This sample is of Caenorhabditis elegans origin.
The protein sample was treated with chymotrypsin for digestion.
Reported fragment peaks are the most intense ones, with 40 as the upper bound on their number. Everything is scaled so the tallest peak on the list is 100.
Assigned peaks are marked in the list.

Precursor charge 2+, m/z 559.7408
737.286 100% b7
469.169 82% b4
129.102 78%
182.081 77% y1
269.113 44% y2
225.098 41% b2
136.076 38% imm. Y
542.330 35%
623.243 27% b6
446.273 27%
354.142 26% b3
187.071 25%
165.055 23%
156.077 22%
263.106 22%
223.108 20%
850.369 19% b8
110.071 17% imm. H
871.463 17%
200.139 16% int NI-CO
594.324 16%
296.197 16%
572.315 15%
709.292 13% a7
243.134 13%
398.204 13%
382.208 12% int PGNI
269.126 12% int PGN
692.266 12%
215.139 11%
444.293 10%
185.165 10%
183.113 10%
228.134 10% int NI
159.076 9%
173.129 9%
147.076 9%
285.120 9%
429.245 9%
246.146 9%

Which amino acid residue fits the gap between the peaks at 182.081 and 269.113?
The gap equals 87.032 and corresponds to serine (S), which has a residue mass of 87.032.

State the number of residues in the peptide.
Residues: 10.

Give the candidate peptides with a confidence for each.
SHEDPGNISY 99%